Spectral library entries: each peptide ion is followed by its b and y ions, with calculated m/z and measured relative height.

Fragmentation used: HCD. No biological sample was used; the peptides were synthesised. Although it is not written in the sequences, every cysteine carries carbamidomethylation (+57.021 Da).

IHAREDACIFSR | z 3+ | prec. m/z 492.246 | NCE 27
175.119 ... 1.73% = y1
205.113 ... 0.76% = y3++
239.648 ... 0.52% = b4++
251.150 ... 16.41% = b2
261.655 ... 0.93% = y4++
262.151 ... 2.65% = y2
304.169 ... 0.76% = b5++
322.187 ... 0.96% = b3
341.671 ... 2.64% = y5++
361.683 ... 6.80% = b6++
397.201 ... 4.45% = b7++
409.219 ... 14.67% = y3
477.217 ... 10.26% = b8++
522.303 ... 10.49% = y4
533.759 ... 2.32% = b9++
577.275 ... 4.04% = y9++
607.293 ... 0.41% = b10++
612.793 ... 100.00% = y10++
681.323 ... 36.96% = y11++
682.334 ... 10.94% = y5
722.358 ... 1.15% = b6
753.371 ... 5.85% = y6
793.395 ... 2.25% = b7
868.398 ... 0.64% = y7
953.426 ... 2.51% = b8
997.441 ... 0.85% = y8
1066.510 ... 0.48% = b9

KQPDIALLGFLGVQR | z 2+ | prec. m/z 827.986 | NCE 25
175.119 ... 8.27% = y1
257.161 ... 43.29% = b2
303.178 ... 4.62% = y2
402.246 ... 3.10% = y3
459.267 ... 14.93% = y4
469.241 ... 15.44% = b4
572.352 ... 9.95% = y5
582.325 ... 14.00% = b5
653.362 ... 8.79% = b6
699.909 ... 46.12% = y13++
719.420 ... 9.97% = y6
763.938 ... 35.69% = y14++
766.446 ... 14.86% = b7
776.441 ... 70.21% = y7
879.530 ... 26.39% = b8
889.525 ... 34.55% = y8
936.551 ... 3.17% = b9
1002.609 ... 20.47% = y9
1073.647 ... 33.52% = y10
1083.620 ... 3.45% = b10
1186.731 ... 14.69% = y11
1196.704 ... 5.14% = b11
1301.758 ... 4.05% = y12
1398.810 ... 100.00% = y13

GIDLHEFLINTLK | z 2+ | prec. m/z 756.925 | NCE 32
147.113 ... 46.56% = y1
171.113 ... 100.00% = b2
260.197 ... 18.20% = y2
286.140 ... 54.35% = b3
361.245 ... 7.32% = y3
399.224 ... 11.04% = b4
475.287 ... 15.19% = y4
536.283 ... 15.33% = b5
557.816 ... 26.44% = y9++
588.372 ... 8.94% = y5
614.358 ... 11.63% = y10++
627.330 ... 8.88% = b11++
665.325 ... 19.46% = b6
671.872 ... 19.27% = y11++
812.394 ... 15.70% = b7
848.524 ... 17.74% = y7
925.478 ... 28.42% = b8
1038.562 ... 23.83% = b9
1114.625 ... 26.93% = y9

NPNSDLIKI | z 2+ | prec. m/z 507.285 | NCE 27
132.102 ... 18.30% = y1
212.103 ... 16.77% = b2
260.197 ... 76.90% = y2
326.146 ... 2.81% = b3
373.281 ... 14.09% = y3
401.737 ... 1.15% = y7++
413.178 ... 2.62% = b4
450.263 ... 100.00% = y8++
486.365 ... 8.27% = y4
528.205 ... 4.86% = b5
601.392 ... 6.77% = y5
641.289 ... 16.87% = b6
688.424 ... 19.81% = y6
754.373 ... 16.33% = b7
802.467 ... 22.56% = y7
882.468 ... 3.01% = b8
899.520 ... 6.06% = y8

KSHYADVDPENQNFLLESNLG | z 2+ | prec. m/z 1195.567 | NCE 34
189.123 ... 10.02% = y2
216.134 ... 6.84% = b2
303.166 ... 3.94% = y3
353.193 ... 16.93% = b3
516.257 ... 20.09% = b4
519.241 ... 3.17% = y5
571.759 ... 3.54% = b10++
587.294 ... 20.90% = b5
628.781 ... 7.23% = b11++
632.325 ... 3.52% = y6
692.810 ... 19.27% = b12++
702.321 ... 39.77% = b6
749.831 ... 32.25% = b13++
801.389 ... 36.38% = b7
823.366 ... 38.82% = b14++
879.908 ... 18.12% = b15++
916.416 ... 100.00% = b8
936.450 ... 7.51% = b16++
1000.971 ... 3.10% = b17++
1044.487 ... 2.98% = b18++
1142.511 ... 12.49% = b10
1256.554 ... 6.35% = b11
1384.613 ... 2.10% = b12

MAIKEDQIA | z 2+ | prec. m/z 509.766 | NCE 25
203.085 ... 11.18% = b2
203.139 ... 10.61% = y2
316.169 ... 2.90% = b3
331.198 ... 0.48% = y3
408.700 ... 26.54% = b7++
465.242 ... 8.50% = b8++
573.307 ... 1.22% = b5
688.333 ... 2.76% = b6
703.362 ... 5.32% = y6
816.392 ... 100.00% = b7
887.483 ... 7.46% = y8
929.476 ... 3.74% = b8

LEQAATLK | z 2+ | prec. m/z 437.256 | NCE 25
147.113 ... 7.06% = y1
243.134 ... 47.66% = b2
260.197 ... 5.68% = y2
316.192 ... 5.08% = y6++
361.245 ... 7.32% = y3
371.193 ... 5.69% = b3
380.714 ... 1.78% = y7++
432.282 ... 10.06% = y4
442.230 ... 1.36% = b4
503.319 ... 25.07% = y5
513.267 ... 0.49% = b5
631.377 ... 100.00% = y6
760.420 ... 43.09% = y7

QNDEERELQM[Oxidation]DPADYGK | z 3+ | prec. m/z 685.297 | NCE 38
147.113 ... 25.93% = y1
204.134 ... 58.74% = y2
243.109 ... 4.20% = b2
325.661 ... 9.80% = y6++
367.198 ... 81.88% = y3
482.225 ... 25.83% = y4
487.178 ... 0.94% = b4
553.262 ... 14.82% = y5
650.314 ... 100.00% = y6
765.341 ... 11.77% = y7
901.365 ... 4.70% = b7
912.377 ... 5.04% = y8
1014.449 ... 6.77% = b8

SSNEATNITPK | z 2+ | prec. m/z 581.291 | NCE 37
147.113 ... 15.88% = y1
175.071 ... 17.49% = b2
244.166 ... 100.00% = y2
289.114 ... 6.15% = b3
345.213 ... 49.51% = y3
418.157 ... 5.86% = b4
458.297 ... 6.31% = y4
489.194 ... 1.28% = b5
572.340 ... 11.96% = y5
590.242 ... 1.01% = b6
673.388 ... 33.74% = y6
704.285 ... 0.46% = b7
744.425 ... 35.08% = y7
817.369 ... 0.59% = b8
873.468 ... 11.65% = y8
987.511 ... 6.39% = y9
1074.543 ... 0.31% = y10

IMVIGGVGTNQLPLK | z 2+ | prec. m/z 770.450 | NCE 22
147.113 ... 4.95% = y1
245.132 ... 46.36% = b2
260.197 ... 0.76% = y2
344.200 ... 65.58% = b3
357.250 ... 58.59% = y3
457.284 ... 18.65% = b4
470.334 ... 8.11% = y4
513.801 ... 0.57% = y10++
514.306 ... 8.44% = b5
542.311 ... 3.32% = y11++
571.327 ... 10.29% = b6
598.392 ... 2.40% = y5
598.854 ... 26.49% = y12++
648.388 ... 37.33% = y13++
670.396 ... 23.68% = b7
712.435 ... 6.02% = y6
713.908 ... 4.59% = y14++
727.417 ... 4.21% = b8
813.483 ... 9.61% = y7
828.465 ... 2.01% = b9
870.504 ... 66.26% = y8
942.508 ... 1.62% = b10
969.573 ... 11.63% = y9
1026.594 ... 35.57% = y10
1070.566 ... 7.48% = b11
1083.616 ... 100.00% = y11
1183.650 ... 28.37% = b12
1196.700 ... 44.12% = y12
1295.768 ... 18.31% = y13
1393.787 ... 3.08% = b14

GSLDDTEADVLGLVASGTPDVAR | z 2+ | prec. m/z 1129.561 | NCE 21
175.119 ... 11.89% = y1
246.156 ... 15.37% = y2
345.224 ... 8.73% = y3
373.172 ... 3.24% = b4
488.199 ... 4.78% = b5
557.304 ... 69.34% = y5
589.246 ... 5.67% = b6
658.352 ... 13.89% = y6
715.373 ... 40.62% = y7
718.289 ... 9.72% = b7
789.326 ... 11.29% = b8
802.405 ... 62.50% = y8
873.442 ... 100.00% = y9
904.353 ... 12.77% = b9
972.511 ... 65.92% = y10
1003.421 ... 34.16% = b10
1057.534 ... 2.44% = y21++
1085.595 ... 19.06% = y11
1101.050 ... 2.62% = y22++
1116.505 ... 37.77% = b11
1142.616 ... 84.47% = y12
1173.527 ... 10.35% = b12
1255.700 ... 50.73% = y13
1286.611 ... 28.61% = b13
1354.769 ... 10.87% = y14
1385.679 ... 29.74% = b14
1456.717 ... 18.23% = b15
1469.796 ... 13.60% = y15
1540.833 ... 9.77% = y16
1543.749 ... 10.19% = b16
1669.875 ... 3.64% = y17
1701.818 ... 10.22% = b18

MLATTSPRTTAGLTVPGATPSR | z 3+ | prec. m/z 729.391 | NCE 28
175.119 ... 3.10% = y1
245.132 ... 12.11% = b2
316.169 ... 7.01% = b3
343.185 ... 36.65% = y7++
359.204 ... 2.59% = y3
392.719 ... 1.88% = y8++
417.217 ... 4.95% = b4
460.251 ... 2.14% = y4
518.264 ... 1.82% = b5
531.289 ... 2.29% = y5
588.310 ... 6.77% = y6
594.806 ... 2.19% = b12++
605.296 ... 2.04% = b6
651.348 ... 3.26% = b13++
685.363 ... 100.00% = y7
701.872 ... 3.82% = b14++
784.431 ... 5.41% = y8
791.439 ... 3.62% = y16++
834.955 ... 3.27% = y17++
885.479 ... 15.62% = y9
936.003 ... 13.68% = y19++
963.012 ... 2.08% = b20++
971.521 ... 31.91% = y20++
1028.063 ... 3.40% = y21++
1188.604 ... 4.35% = b12
1301.688 ... 2.25% = b13
1402.736 ... 4.43% = b14
1501.804 ... 8.55% = b15